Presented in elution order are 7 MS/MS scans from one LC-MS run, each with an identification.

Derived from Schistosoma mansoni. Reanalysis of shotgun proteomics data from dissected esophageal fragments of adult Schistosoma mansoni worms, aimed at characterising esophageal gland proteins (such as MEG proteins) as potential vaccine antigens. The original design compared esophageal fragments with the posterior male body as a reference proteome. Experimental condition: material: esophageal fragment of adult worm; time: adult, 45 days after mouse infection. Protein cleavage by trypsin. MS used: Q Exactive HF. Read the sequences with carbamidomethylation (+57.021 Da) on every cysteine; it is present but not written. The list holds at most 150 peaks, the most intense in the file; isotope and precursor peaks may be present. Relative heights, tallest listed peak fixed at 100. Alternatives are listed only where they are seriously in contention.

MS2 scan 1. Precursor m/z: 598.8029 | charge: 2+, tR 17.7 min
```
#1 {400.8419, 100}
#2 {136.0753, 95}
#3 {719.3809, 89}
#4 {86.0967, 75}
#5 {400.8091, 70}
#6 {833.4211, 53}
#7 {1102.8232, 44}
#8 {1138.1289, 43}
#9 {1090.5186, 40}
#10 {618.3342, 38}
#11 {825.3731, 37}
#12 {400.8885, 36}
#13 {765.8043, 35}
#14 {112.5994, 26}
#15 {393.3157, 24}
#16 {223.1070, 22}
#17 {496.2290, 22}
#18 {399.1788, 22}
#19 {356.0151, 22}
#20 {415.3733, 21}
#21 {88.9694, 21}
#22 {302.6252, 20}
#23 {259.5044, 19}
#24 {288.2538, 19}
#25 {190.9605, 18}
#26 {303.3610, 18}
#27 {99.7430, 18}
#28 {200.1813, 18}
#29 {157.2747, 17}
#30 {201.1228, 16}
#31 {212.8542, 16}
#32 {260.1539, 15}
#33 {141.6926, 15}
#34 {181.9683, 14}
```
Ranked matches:
  LSYNTNSNKR	90%
Modifications: none
Molecular formula: C49H81N17O18
Explained intensity: 32%
Bond coverage: 4 of 9
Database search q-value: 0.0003
Fragment matches: 86.0967: immonium L/I, 136.0753: immonium Y, 201.1228: b2, 618.3342: y5, 719.3809: y6, 833.4211: y7

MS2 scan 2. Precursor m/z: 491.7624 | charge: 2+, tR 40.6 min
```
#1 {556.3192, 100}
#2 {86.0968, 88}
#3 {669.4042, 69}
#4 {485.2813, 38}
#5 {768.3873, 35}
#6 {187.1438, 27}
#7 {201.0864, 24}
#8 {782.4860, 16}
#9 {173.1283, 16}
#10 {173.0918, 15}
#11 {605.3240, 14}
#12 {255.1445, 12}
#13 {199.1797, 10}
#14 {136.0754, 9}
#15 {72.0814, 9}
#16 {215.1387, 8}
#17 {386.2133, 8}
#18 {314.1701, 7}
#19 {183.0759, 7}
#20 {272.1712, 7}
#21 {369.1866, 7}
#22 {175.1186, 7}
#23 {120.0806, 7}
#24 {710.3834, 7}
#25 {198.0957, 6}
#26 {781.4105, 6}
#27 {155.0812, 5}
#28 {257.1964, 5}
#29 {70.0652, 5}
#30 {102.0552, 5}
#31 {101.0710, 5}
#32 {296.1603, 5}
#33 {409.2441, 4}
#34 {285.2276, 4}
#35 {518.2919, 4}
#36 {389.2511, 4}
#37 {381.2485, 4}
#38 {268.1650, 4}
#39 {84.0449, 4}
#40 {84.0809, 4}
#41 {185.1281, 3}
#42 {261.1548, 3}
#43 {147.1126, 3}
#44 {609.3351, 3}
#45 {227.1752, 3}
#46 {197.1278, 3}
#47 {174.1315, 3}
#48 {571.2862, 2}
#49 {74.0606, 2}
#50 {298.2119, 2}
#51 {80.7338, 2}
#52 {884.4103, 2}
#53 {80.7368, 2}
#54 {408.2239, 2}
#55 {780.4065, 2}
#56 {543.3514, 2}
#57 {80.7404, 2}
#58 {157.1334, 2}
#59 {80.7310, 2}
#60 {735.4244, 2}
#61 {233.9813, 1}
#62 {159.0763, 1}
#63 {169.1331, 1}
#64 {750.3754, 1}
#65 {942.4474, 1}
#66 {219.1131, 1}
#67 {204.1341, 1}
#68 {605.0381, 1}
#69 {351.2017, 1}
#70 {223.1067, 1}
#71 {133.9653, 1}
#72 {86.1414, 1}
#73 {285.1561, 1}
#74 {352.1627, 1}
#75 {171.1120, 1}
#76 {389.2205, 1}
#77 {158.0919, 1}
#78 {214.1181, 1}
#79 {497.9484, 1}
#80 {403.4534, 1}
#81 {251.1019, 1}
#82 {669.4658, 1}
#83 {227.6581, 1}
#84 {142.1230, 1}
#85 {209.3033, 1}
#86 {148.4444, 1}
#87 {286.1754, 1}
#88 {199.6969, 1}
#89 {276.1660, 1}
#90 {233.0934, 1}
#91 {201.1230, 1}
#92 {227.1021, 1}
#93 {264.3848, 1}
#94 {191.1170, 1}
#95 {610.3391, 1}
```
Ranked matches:
  TLYSEITR	99%
Modifications: none
Molecular formula: C43H71N11O15
Explained intensity: 31%
Bond coverage: 6 of 7
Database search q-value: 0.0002
Fragment matches: 74.0606: a1, 84.0449: immonium E-H2O, 86.0968: immonium L/I, 102.0552: immonium E, 136.0754: immonium Y, 158.0919: y1-NH3, 175.1186: y1, 187.1438: a2, 197.1278: b2-H2O, 215.1387: b2, 276.1660: y2, 389.2511: y3, 518.2919: y4, 605.3240: y5, 750.3754: y6-H2O, 768.3873: y6
Probably mixed in: EALLAVNPR, 2+, precursor 491.79. Ions: 201.0864: b2, 272.1712: y2, 314.1701: b3, 386.2133: y3, 485.2813: y4, 556.3192: y5, 669.4042: y6, 782.4860: y7

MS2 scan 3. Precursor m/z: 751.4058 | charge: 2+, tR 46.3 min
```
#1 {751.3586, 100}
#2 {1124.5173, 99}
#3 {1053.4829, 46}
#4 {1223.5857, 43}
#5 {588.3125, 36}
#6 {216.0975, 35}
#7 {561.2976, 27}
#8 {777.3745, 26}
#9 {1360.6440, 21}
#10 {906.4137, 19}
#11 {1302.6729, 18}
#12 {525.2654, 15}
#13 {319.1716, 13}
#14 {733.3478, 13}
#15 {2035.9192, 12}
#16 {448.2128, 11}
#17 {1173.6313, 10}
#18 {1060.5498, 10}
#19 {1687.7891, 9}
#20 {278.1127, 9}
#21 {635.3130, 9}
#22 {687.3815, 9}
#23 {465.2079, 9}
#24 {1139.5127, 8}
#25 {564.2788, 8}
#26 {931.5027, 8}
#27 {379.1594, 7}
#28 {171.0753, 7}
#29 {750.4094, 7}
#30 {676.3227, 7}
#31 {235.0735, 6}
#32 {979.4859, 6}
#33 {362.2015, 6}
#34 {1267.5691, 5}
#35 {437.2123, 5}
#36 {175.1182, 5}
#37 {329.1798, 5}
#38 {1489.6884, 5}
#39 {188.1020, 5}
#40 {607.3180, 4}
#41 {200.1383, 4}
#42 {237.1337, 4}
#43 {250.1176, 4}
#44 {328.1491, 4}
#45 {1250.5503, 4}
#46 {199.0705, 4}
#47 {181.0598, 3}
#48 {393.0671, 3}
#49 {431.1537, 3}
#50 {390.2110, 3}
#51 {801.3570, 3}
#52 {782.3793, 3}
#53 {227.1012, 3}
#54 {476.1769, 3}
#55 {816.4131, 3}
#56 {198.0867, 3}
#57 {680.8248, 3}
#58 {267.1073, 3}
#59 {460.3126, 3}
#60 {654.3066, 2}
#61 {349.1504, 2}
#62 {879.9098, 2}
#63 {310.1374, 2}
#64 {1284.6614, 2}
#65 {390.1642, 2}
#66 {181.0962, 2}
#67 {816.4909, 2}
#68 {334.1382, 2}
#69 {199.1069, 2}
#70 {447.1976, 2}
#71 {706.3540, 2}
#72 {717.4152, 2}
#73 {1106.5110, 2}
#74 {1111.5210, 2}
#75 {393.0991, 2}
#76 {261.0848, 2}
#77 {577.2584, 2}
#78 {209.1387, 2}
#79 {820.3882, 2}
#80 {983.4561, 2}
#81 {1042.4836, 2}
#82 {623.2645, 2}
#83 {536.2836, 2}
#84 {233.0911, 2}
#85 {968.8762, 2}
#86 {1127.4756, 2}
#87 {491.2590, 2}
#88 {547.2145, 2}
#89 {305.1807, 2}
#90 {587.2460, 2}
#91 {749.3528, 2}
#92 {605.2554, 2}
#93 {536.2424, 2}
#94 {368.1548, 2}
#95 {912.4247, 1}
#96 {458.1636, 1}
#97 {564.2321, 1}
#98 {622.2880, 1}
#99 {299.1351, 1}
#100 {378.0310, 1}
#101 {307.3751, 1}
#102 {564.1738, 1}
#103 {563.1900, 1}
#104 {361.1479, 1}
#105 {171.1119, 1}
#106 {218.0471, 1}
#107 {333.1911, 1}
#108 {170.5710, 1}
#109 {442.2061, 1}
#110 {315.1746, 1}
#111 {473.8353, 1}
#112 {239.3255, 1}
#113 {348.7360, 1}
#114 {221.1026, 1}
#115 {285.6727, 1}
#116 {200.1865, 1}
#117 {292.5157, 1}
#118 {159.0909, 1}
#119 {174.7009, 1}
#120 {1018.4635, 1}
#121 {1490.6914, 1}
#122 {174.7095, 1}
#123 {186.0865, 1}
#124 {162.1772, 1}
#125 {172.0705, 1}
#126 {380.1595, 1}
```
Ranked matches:
  AKELEDVQESLLK	90%
Modifications: none
Molecular formula: C65H112N16O24
Explained intensity: 8%
Bond coverage: 7 of 12
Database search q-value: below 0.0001
Protein match: Kinesin heavy chain (A0A3Q0KBF8)
Fragment matches: 200.1383: b2, 329.1798: b3, 460.3126: y4, 717.4152: y6, 816.4909: y7, 931.5027: y8, 1060.5498: y9, 1111.5210: b10-H2O, 1173.6313: y10, 1284.6614: y11-H2O, 1302.6729: y11
Probably mixed in: TNYNAPTEHVAFETDIEGSR, 3+, precursor 751.01. Ions: 175.1182: y1, 216.0975: b2, 319.1716: y3, 379.1594: b3, 448.2128: y4, 561.2976: y5, 676.3227: y6, 777.3745: y7, 906.4137: y8, 1053.4829: y9, 1124.5173: y10, 1223.5857: y11, 1360.6440: y12, 1489.6884: y13, 1687.7891: y15, 2035.9192: y18

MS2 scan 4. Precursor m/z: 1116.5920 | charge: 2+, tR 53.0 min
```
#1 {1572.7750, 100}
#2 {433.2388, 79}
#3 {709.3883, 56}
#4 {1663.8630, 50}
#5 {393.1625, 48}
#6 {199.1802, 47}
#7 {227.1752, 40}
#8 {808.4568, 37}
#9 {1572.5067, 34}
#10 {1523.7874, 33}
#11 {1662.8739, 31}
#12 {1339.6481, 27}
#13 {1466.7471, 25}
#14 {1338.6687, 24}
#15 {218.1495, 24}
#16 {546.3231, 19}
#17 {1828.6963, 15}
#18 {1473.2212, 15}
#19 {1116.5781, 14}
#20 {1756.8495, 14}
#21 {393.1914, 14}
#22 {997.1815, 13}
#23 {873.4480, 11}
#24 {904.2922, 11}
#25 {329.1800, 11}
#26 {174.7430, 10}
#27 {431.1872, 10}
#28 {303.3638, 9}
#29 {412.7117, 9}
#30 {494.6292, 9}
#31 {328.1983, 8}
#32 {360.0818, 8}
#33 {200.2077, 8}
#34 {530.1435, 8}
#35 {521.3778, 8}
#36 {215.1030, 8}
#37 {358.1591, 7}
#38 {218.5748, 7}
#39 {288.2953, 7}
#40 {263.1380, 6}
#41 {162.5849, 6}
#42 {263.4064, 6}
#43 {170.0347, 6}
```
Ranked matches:
  LIVDEPVKDDNSVVYLSQAK	90%
Modifications: none
Molecular formula: C99H162N24O34
Explained intensity: 51%
Bond coverage: 8 of 19
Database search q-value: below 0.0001
Protein match: vesicle-fusing ATPase (G4M0P7)
Fragment matches: 199.1802: a2, 215.1030: internal VD, 218.1495: y2, 227.1752: b2, 263.1380: internal VY, 328.1983: y3-H2O, 329.1800: y3-NH3, 433.2388: y4, 546.3231: y5, 709.3883: y6, 808.4568: y7, 1466.7471: y13, 1523.7874: b14, 1662.8739: y15, 1663.8630: y15 M+1

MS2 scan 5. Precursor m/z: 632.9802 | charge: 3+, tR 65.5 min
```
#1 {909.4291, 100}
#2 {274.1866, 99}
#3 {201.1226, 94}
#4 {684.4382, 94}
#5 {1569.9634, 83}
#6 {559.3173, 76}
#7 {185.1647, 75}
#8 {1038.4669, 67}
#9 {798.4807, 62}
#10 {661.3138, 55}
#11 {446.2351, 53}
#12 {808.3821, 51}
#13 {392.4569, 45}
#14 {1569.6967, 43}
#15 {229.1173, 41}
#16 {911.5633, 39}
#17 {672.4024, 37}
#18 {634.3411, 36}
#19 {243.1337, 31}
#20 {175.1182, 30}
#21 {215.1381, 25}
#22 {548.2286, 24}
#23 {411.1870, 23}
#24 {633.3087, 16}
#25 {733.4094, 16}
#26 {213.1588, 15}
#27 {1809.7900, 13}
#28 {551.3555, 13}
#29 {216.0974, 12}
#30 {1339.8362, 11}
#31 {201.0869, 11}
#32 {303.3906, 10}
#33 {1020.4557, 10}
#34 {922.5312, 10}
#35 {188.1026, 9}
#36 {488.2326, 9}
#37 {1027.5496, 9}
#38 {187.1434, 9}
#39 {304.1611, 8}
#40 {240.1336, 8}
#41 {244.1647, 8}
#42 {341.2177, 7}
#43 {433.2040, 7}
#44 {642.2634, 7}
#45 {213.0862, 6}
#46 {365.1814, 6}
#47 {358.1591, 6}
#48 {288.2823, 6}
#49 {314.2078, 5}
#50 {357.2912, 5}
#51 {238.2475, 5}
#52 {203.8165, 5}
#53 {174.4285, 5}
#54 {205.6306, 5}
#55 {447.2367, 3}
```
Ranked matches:
  EALDVGDNGPEQLLGDVR	90%
Modifications: none
Molecular formula: C79H129N23O31
Explained intensity: 21%
Bond coverage: 6 of 17
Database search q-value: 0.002
Protein match: Dynein light intermediate chain (A0A3Q0KLQ5)
Fragment matches: 175.1182: y1, 201.0869: b2, 274.1866: y2, 411.1870: b4-H2O, 446.2351: y4, 447.2367: y4 M+1, 559.3173: y5, 672.4024: y6
Probably mixed in: DLETFLDEER, 2+, precursor 633.80. Ions: 229.1173: b2, 304.1611: y2, 358.1591: b3, 433.2040: y3, 548.2286: y4, 661.3138: y5, 808.3821: y6, 909.4291: y7, 1038.4669: y8

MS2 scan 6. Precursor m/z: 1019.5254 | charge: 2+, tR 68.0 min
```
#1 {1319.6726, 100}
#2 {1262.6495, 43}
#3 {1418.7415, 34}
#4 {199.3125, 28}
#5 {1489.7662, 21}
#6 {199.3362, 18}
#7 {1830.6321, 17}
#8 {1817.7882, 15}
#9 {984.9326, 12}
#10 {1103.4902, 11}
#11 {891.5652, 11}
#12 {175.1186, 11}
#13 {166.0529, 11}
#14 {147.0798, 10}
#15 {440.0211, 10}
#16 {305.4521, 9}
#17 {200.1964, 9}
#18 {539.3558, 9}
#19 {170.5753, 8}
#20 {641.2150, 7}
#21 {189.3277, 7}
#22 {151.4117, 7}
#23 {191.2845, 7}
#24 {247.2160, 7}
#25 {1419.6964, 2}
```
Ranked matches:
  TANVYAVGPGGVEVLCLYR	90%
Modifications: only the fixed ones
Molecular formula: C91H144N24O27S
Explained intensity: 49%
Bond coverage: 5 of 18
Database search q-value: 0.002
Protein match: cGMP-dependent protein kinase 1 (cGK1, E7BBH9)
Fragment matches: 175.1186: y1, 1262.6495: y11, 1319.6726: y12, 1418.7415: y13, 1489.7662: y14

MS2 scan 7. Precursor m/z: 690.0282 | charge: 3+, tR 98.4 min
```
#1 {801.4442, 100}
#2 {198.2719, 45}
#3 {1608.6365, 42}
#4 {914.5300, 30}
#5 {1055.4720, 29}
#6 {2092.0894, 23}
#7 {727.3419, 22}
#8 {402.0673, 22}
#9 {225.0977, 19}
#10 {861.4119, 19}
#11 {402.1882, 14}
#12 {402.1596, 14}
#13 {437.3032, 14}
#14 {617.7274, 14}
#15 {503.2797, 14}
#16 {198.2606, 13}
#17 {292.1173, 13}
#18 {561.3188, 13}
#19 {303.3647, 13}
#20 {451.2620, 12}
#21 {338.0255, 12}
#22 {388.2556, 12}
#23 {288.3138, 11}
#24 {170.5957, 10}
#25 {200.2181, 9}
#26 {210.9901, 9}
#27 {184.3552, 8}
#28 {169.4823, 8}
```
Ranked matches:
  SHLIM(ox)EVDNVLGQLDGALK	90%
Modifications: oxidation on M5
Molecular formula: C89H150N24O30S
Explained intensity: 42%
Bond coverage: 8 of 18
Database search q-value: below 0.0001
Fragment matches: 225.0977: b2, 388.2556: y4, 451.2620: b4, 503.2797: y5, 727.3419: b6, 801.4442: y8, 914.5300: y9, 1055.4720: b9